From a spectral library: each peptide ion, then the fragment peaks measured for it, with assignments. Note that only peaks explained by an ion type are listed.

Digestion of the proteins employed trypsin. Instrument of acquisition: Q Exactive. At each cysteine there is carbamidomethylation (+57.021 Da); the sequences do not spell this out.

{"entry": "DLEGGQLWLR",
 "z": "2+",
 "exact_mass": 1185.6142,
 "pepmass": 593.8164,
 "mz_array": [101.0720,102.0558,115.0508,158.0930,169.0615,175.1194,186.0878,187.0715,201.1239,229.1189,243.1098,272.1766,288.2042,300.1725,356.1933,372.1517,457.2547,474.2840,587.3695,698.3995,715.4246,772.4470,812.4418,829.4700,940.5015,958.5131],
 "intensity_array": [3,6,1,2,4,19,4,1,100,16,10,3,10,4,2,1,5,14,10,2,3,9,2,53,7,43],
 "ann": ["imm(Q)","imm(E)","int(GG)","y1-NH3","int(EG-H2O)","y1","int(GQ)","int(EG)","a2","b2","int(GGQ)","int(LW-CO)","y2","int(LW)","int(GGQL)","int(EGGQ)","y3-NH3","y3","y4","y5-NH3","y5","y6","y7-NH3","y7","y8-H2O","y8"]}
ID confidence: 99%

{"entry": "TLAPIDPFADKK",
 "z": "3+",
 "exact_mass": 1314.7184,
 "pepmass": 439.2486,
 "mz_array": [101.1080,120.0815,129.1026,130.0866,141.1030,147.1131,157.1337,169.0976,183.1498,185.1285,187.1444,211.1441,213.0866,215.1397,217.1354,229.1178,244.1293,245.1294,257.1964,275.2089,286.1763,315.1672,326.1729,334.1417,353.1986,360.1556,390.2335,397.2115,431.1935,461.2718,515.7815,559.2913,608.3411,705.3978,820.4223,933.5079],
 "intensity_array": [2,100,31,8,8,13,1,7,19,1,57,5,1,15,10,1,2,8,3,12,1,1,16,1,2,4,4,9,10,3,1,3,2,19,5,4],
 "ann": ["imm(K)","imm(F)","y1-H2O","y1-NH3","int(AP-CO)","y1","int(LA-CO)","int(AP)","int(PI-CO)","int(LA)","a2","int(PI)","int(DP)","b2","int(PF-CO)","int(ID)","int(DK)","int(PF)","y2-H2O","y2","b3","int(ADK)","int(PID)","int(FAD)","y6++","int(DPF)","y3","int(APID)","int(DPFA)","y4","y9++","int(PFADK)","y5","y6","y7","y8"]}
ID confidence: 99%

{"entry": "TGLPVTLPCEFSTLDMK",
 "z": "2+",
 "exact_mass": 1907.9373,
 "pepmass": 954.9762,
 "mz_array": [104.0535,120.0810,129.1027,130.0864,147.1130,159.0770,254.1504,272.1613,278.1543,280.1659,298.1765,330.1656,341.2189,367.2341,369.2110,387.1333,393.1798,411.2601,417.1974,437.1467,440.2850,468.2806,500.2139,506.2655,534.2029,551.3179,569.3333,607.3103,614.2682,621.2339,694.3490,841.4083,946.4802,952.4284,970.4501,1130.4800,1209.5195,1227.5410,1340.6099,1441.6772],
 "intensity_array": [1,2,8,5,9,11,10,7,17,52,58,2,2,4,2,31,7,12,3,3,4,6,1,3,23,7,1,9,4,7,14,10,2,3,4,5,5,100,7,10],
 "ann": ["imm(M)","imm(F)","y1-H2O","y1-NH3","y1","b2","b3-H2O","b3","y2","int(PVT-H2O)","int(PVT)","int(TLD)","a4","int(GLPV)","b4","int(PCE)","y3","int(LPVT)","int(STLD)","int(CEF)","a5","b5","int(LPCE)","y4","int(PCEF)","b6-H2O","b6","y5","y10++","int(PCEFS)","y6","y7","precursor-NH3++","y8-H2O","y8","y9","y10-H2O","y10","y11","y12"]}
ID confidence: 99%

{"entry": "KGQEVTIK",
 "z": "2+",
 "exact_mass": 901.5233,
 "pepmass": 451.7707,
 "mz_array": [101.0717,101.1078,129.1027,130.0862,147.1127,169.0978,186.0870,258.1088,260.1975,297.1553,315.1298,361.2440,414.2023,426.1978,443.2200,460.3144,514.2959,542.2941,589.3539,625.3252,643.3420,774.4417],
 "intensity_array": [3,5,100,69,66,3,16,5,17,7,23,9,4,5,5,5,6,9,8,13,9,43],
 "ann": ["imm(Q)","a1","y1-H2O","y1-NH3","y1","b2-NH3","int(GQ)","int(QE)","y2","b3-NH3","int(GQE)","y3","int(GQEV)","b4-NH3","b4","y4","a5","b5","y5","b6-H2O","b6","y7"]}
ID confidence: 99%